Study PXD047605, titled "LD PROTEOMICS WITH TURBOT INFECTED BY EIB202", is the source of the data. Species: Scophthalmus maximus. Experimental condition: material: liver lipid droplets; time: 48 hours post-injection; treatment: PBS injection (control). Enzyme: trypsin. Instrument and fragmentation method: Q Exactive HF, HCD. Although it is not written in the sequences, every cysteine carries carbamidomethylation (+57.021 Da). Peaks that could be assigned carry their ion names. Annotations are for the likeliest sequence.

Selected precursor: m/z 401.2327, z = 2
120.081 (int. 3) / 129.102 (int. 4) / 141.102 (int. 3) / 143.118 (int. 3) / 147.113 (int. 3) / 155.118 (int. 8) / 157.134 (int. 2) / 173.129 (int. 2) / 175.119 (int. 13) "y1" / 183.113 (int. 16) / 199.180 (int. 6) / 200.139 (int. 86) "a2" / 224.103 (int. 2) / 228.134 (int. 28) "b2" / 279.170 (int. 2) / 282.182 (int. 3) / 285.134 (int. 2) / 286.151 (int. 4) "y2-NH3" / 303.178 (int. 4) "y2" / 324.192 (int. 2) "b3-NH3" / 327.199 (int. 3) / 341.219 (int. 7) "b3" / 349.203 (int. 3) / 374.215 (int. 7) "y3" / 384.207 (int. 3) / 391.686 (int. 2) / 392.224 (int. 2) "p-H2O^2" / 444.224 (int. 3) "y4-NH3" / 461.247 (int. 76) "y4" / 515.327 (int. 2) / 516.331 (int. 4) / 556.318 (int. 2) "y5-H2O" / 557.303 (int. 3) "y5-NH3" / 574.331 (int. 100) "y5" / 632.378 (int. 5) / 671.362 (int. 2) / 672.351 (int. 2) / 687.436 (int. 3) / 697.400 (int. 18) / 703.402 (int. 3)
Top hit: NLISAQR, 0.98
PTMs: none; Formula: C33H60N12O11; Error: +0.5 ppm; Explained intensity: 75%; Bonds covered: 5 of 6; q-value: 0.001; Measured neutral mass: 800.451 Da